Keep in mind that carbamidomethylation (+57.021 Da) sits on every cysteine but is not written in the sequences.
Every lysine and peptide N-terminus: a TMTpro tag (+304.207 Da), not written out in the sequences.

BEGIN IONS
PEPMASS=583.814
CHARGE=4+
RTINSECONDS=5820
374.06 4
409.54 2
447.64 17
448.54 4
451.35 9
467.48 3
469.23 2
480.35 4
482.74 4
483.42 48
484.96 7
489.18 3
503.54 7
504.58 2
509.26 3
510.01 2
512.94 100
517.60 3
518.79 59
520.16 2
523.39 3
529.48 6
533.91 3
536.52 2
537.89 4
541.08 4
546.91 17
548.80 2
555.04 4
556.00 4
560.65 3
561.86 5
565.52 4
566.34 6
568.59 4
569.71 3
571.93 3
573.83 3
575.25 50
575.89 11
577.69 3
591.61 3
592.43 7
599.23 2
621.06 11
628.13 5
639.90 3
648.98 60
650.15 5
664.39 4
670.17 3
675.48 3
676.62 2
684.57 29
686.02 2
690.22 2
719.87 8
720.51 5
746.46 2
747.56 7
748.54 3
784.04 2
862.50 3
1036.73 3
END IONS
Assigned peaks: b5++ (447.64); y1+ (451.35); b6++ (483.42); b7++ (518.79); y8++ (546.91); y9++ (575.25); b9++ (621.06); y10++ (648.98); y11++ (684.57); y12++ (719.87); b4+ (747.56); b4+ iso1 (748.54)
Leading candidate: ELEAFAAFGSDLD(-h2o)AASK
Estimated probability: 35%
Competing matches: ELEAFAAFGSD(-h2o)LDAASK (confidence 35%); ELEAFAAFGSDLDAAS(-h2o)K (confidence 10%); anything else (confidence 20%)
Too few site-determining ions to place the modification firmly.
Taxon: Streptomyces venezuelae
Measured neutral mass: 2331.227 Da

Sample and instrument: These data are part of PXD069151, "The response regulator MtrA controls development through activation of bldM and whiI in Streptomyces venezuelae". Species sampled: Streptomyces venezuelae. The study asks how the response regulator MtrA controls development in Streptomyces venezuelae, whose deletion mutant is bald on R2YE but sporulates on MYM agar. Wild-type and mtrA deletion strains were grown on MYM or R2YE (without glucose) agar and compared by TMT-multiplexed proteomics. Sample details: strain: NRRL B-65442; material: mycelium from agar colonies; time: 5 days; mixed channels: wild type and mtrA deletion, each on MYM agar and R2YE agar; genome: NZ_CP018074.1. Peptides were produced with trypsin as the protease. The mass spectrometer used was Orbitrap Eclipse, with CID as the fragmentation method. Fragment masses are of low resolution, good to about 0.5 m/z.